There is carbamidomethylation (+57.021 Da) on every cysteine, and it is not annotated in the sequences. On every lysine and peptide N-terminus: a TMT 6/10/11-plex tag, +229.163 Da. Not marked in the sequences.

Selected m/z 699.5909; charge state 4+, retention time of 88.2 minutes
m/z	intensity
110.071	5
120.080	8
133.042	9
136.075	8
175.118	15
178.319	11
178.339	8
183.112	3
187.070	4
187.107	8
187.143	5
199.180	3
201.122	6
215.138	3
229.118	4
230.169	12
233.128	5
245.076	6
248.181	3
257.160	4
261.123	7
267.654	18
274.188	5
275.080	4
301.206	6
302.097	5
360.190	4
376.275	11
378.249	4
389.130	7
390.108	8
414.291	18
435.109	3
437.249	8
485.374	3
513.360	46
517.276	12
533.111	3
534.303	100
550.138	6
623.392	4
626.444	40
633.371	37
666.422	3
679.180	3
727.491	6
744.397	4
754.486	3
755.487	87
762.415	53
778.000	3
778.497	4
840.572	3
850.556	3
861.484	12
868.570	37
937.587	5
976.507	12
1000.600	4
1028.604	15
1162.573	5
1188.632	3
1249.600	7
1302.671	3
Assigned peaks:
y4: 534.303
b5: 755.487
y6: 762.415
b3: 513.360
b4: 626.444
b6: 868.570
y5: 633.371
b2: 414.291
y4²⁺: 267.654
b7: 1028.604
y1: 175.118
whole tag: 230.169
y7: 861.484
y4-NH3: 517.276
y8: 976.507
imm C(cam): 133.042
y3: 437.249
int. CND: 390.108
imm Y: 136.075
int. PY: 261.123
int. DESG: 389.130
y11: 1249.600
a5: 727.491
int. VE-CO: 201.122
b1: 301.206
int. DE: 245.076
int. CCND: 550.138
y10: 1162.573
int. GED: 302.097
int. PY-CO: 233.128
y2: 274.188
int. VE: 229.118
a7: 1000.600
int. VPY: 360.190
y2-NH3: 257.160
int. CN: 275.080
int. GE: 187.070
y6-H2O: 744.397
b6-H2O: 850.556
a6: 840.572
int. CCN: 435.109
b9: 1302.671
b8: 1188.632
Match: ALVLELCCNDESGEDVEVPYVR
Est. probability: 0.99
Close rivals: -
Chemical formula: C116[13C]4H192N29[15N]O42S2
Explained intensity: 86%
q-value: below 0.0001
Protein's organism: Homo sapiens
Precursor neutral mass: 2794.334 Da
Order not shown by the fragments: D10-E11, G13-E14

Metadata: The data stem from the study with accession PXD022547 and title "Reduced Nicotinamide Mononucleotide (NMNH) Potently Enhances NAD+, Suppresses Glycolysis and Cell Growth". The sample analysed here came from Homo sapiens. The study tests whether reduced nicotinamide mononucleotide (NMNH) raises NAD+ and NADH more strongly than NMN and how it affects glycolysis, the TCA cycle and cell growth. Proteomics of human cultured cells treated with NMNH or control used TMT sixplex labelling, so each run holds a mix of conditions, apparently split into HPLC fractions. Recorded for this sample: material: cultured cells. Proteins were digested with trypsin. The mass spectrometer used was Orbitrap Fusion Lumos, with HCD as the fragmentation method.